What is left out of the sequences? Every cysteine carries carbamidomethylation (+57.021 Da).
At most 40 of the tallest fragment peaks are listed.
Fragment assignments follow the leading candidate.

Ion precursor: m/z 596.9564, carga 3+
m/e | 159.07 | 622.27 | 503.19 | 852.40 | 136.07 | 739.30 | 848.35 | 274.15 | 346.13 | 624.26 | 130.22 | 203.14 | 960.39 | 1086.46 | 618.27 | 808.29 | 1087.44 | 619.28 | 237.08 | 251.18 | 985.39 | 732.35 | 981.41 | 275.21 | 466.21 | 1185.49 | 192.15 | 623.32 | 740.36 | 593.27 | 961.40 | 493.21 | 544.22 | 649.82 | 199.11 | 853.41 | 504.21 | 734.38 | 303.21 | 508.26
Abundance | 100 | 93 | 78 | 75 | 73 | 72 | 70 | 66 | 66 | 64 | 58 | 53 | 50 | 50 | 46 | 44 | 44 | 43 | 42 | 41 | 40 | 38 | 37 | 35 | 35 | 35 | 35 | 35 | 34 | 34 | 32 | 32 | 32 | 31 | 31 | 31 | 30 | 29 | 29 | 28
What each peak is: {"303.21": "y3 +GVK", "466.21": "y4 +Y", "624.26": "y6 +SA", "739.30": "y7 +D", "852.40": "y8 +L", "981.41": "y9 +E", "251.18": "b2 +HL", "508.26": "b4 +EQ", "622.27": "b5 +N", "808.29": "b6 +W", "136.07": "immonium Y", "159.07": "immonium W", "623.32": "b5 13C", "740.36": "y7 13C", "853.41": "y8 13C"}
Candidate peptides:
* HLEQNWELDSAYGVK 99%
Mods: none
Calculated monoisotopic mass: 1787.8479 Da
Intensity explained: 42%
Bond coverage: 9 of 14
Protein: Twitching motility protein (Tery_1747, Q114R7)
Residues: 66-80
Protein's organism: Trichodesmium erythraeum

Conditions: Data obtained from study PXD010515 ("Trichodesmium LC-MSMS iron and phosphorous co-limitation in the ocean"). The sample analysed here came from Trichodesmium erythraeum IMS101. Protease for the digest: trypsin. Acquired on Orbitrap Fusion. Fragment tolerance: 0.5 m/z.